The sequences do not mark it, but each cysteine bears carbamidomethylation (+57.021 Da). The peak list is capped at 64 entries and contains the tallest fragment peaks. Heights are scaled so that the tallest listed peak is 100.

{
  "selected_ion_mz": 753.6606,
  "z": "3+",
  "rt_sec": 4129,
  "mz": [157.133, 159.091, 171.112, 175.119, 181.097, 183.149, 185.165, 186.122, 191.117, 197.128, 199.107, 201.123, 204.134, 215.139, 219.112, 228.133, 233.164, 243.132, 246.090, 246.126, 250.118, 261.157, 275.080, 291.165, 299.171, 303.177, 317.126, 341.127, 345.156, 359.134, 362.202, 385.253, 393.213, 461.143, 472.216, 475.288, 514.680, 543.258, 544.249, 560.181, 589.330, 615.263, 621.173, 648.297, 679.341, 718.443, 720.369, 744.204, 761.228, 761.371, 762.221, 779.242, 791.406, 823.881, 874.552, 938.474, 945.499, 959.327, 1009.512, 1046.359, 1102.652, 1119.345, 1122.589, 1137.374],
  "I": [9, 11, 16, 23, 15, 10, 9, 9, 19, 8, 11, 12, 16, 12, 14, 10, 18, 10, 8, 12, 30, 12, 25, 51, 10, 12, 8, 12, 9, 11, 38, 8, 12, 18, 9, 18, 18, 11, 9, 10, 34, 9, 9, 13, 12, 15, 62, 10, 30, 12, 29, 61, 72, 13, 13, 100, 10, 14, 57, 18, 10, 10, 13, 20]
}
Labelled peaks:
* 204.134 = y2
* 291.165 = y3
* 362.202 = y4
* 475.288 = y5
* 589.330 = y6
* 720.369 = y7
* 791.406 = y8
* 938.474 = y9
* 1009.512 = y10
* 1122.589 = y11
* 275.080 = b2
* 461.143 = b4
* 621.173 = b5
* 779.242 = b7
* 1137.374 = b10
* 186.122 = y2-H2O
* 761.228 = b7-H2O
* 762.221 = b7-NH3
* 959.327 = b9-H2O
* 171.112 = int. TP-CO
* 181.097 = int. TP-H2O
* 191.117 = int. AF-CO
* 199.107 = int. TP
* 219.112 = int. AF
* 228.133 = int. NL
* 246.090 = int. MN
* 299.171 = int. NLA
* 317.126 = int. AMN
* 341.127 = int. PTC-H2O
* 345.156 = int. CLA
* 359.134 = int. PTC
* 543.258 = int. PTCLA
Proposed peptide: NCGECGTPTCLAFAMNLASGK
Confidence: 99%
PTMs: only the fixed ones | Theoretical neutral mass: 2257.9588 Da | Precursor mass error: +0.5 ppm | Precursor neutral mass: 2257.960 Da | Order taken from the database: N1-C2, G3-E4, G6-T7, P8-C10, G20-K21

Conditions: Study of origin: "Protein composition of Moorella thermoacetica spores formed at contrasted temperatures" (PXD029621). The biological material was derived from Moorella thermoacetica ATCC 39073. Protein cleavage by trypsin. For these measurements the instrument was Exactive Plus and fragmentation was done by HCD.